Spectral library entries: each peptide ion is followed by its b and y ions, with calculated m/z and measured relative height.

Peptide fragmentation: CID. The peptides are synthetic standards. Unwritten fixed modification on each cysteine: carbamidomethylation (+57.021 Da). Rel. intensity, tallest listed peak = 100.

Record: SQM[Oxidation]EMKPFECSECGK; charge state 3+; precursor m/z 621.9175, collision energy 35
> Mz 216.098 Int 7 b2
> Mz 363.133 Int 2 b3
> Mz 364.165 Int 3 y3
> Mz 435.160 Int 1 y7^2
> Mz 492.176 Int 3 b4
> Mz 493.208 Int 2 y4
> Mz 498.220 Int 2 b8^2
> Mz 508.694 Int 2 y8^2
> Mz 557.221 Int 12 y9^2
> Mz 562.741 Int 2 b9^2
> Mz 580.240 Int 5 y5
> Mz 686.788 Int 11 y11^2
> Mz 740.270 Int 6 y6
> Mz 751.311 Int 20 b6
> Mz 824.827 Int 100 y13^2
> Mz 869.313 Int 3 y7
> Mz 1016.381 Int 1 y8
> Mz 1113.434 Int 4 y9

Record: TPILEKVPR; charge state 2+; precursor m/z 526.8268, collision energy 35
> Mz 175.119 Int 6 y1
> Mz 199.108 Int 11 b2
> Mz 250.171 Int 4 y4^2
> Mz 272.172 Int 31 y2
> Mz 312.192 Int 30 b3
> Mz 314.692 Int 1 y5^2
> Mz 341.710 Int 4 b6^2
> Mz 371.240 Int 62 y3
> Mz 425.276 Int 21 b4
> Mz 427.777 Int 66 y7^2
> Mz 476.303 Int 92 y8^2
> Mz 499.335 Int 67 y4
> Mz 554.318 Int 24 b5
> Mz 628.378 Int 100 y5
> Mz 682.413 Int 17 b6
> Mz 741.462 Int 100 y6
> Mz 781.482 Int 19 b7
> Mz 854.546 Int 35 y7
> Mz 878.535 Int 2 b8
> Mz 951.599 Int 2 y8

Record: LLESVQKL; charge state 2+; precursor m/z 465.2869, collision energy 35
> Mz 227.175 Int 40 b2
> Mz 260.197 Int 10 y2
> Mz 352.203 Int 2 y6^2
> Mz 356.218 Int 9 b3
> Mz 388.255 Int 9 y3
> Mz 399.740 Int 25 b7^2
> Mz 408.745 Int 9 y7^2
> Mz 443.250 Int 11 b4
> Mz 487.324 Int 5 y4
> Mz 542.318 Int 7 b5
> Mz 574.356 Int 25 y5
> Mz 670.377 Int 15 b6
> Mz 703.398 Int 100 y6
> Mz 798.472 Int 20 b7
> Mz 816.483 Int 5 y7

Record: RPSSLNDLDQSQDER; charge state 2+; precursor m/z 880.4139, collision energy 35
> Mz 254.161 Int 9 b2
> Mz 304.162 Int 47 y2
> Mz 419.188 Int 2 y3
> Mz 541.309 Int 4 b5
> Mz 547.247 Int 4 y4
> Mz 553.241 Int 4 y9^2
> Mz 634.279 Int 7 y5
> Mz 655.352 Int 5 b6
> Mz 671.323 Int 4 b12^2
> Mz 710.321 Int 2 y12^2
> Mz 753.837 Int 12 y13^2
> Mz 762.338 Int 88 y6
> Mz 770.379 Int 84 b7
> Mz 793.358 Int 2 b14^2
> Mz 990.449 Int 84 y8
> Mz 998.490 Int 100 b9
> Mz 1105.476 Int 7 y9
> Mz 1126.549 Int 7 b10
> Mz 1213.581 Int 2 b11
> Mz 1219.519 Int 2 y10
> Mz 1341.639 Int 5 b12
> Mz 1419.635 Int 4 y12
> Mz 1456.666 Int 81 b13
> Mz 1506.667 Int 33 y13
> Mz 1585.709 Int 11 b14
> Mz 1603.719 Int 9 y14

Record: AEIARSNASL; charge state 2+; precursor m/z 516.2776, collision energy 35
> Mz 201.087 Int 24 b2
> Mz 219.134 Int 47 y2
> Mz 290.171 Int 11 y3
> Mz 314.171 Int 9 b3
> Mz 314.674 Int 1 b6^2
> Mz 359.696 Int 5 y7^2
> Mz 371.696 Int 2 b7^2
> Mz 385.208 Int 11 b4
> Mz 404.214 Int 3 y4
> Mz 407.214 Int 21 b8^2
> Mz 416.238 Int 32 y8^2
> Mz 450.730 Int 100 b9^2
> Mz 480.759 Int 6 y9^2
> Mz 491.246 Int 11 y5
> Mz 541.309 Int 22 b5
> Mz 628.341 Int 10 b6
> Mz 647.347 Int 10 y6
> Mz 718.384 Int 31 y7
> Mz 742.384 Int 35 b7
> Mz 813.421 Int 83 b8
> Mz 831.468 Int 32 y8
> Mz 900.453 Int 27 b9

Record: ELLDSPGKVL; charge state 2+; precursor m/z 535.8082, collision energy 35
> Mz 231.170 Int 35 y2
> Mz 243.134 Int 19 b2
> Mz 356.218 Int 9 b3
> Mz 359.265 Int 4 y3
> Mz 414.745 Int 7 y8^2
> Mz 416.287 Int 5 y4
> Mz 420.727 Int 2 b8^2
> Mz 470.261 Int 75 b9^2
> Mz 471.245 Int 18 b4
> Mz 513.340 Int 100 y5
> Mz 558.277 Int 12 b5
> Mz 600.372 Int 34 y6
> Mz 655.330 Int 1 b6
> Mz 712.351 Int 2 b7
> Mz 715.398 Int 41 y7
> Mz 828.483 Int 28 y8
> Mz 840.446 Int 41 b8
> Mz 939.515 Int 46 b9
> Mz 941.567 Int 2 y9

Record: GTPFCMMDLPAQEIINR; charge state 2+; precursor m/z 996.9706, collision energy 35
> Mz 289.162 Int 2 y2
> Mz 402.246 Int 9 y3
> Mz 470.764 Int 1 y8^2
> Mz 515.330 Int 4 y4
> Mz 563.228 Int 2 b5
> Mz 644.373 Int 6 y5
> Mz 694.269 Int 2 b6
> Mz 772.431 Int 4 y6
> Mz 825.309 Int 3 b7
> Mz 843.468 Int 3 y7
> Mz 869.410 Int 7 y14^2
> Mz 917.936 Int 94 y15^2
> Mz 940.336 Int 3 b8
> Mz 940.521 Int 100 y8
> Mz 1053.420 Int 1 b9
> Mz 1053.605 Int 42 y9
> Mz 1168.632 Int 20 y10
> Mz 1221.510 Int 3 b11
> Mz 1299.673 Int 13 y11
> Mz 1349.569 Int 2 b12
> Mz 1430.713 Int 9 y12
> Mz 1478.611 Int 1 b13
> Mz 1590.744 Int 3 y13
> Mz 1591.695 Int 6 b14
> Mz 1704.779 Int 3 b15
> Mz 1818.822 Int 3 b16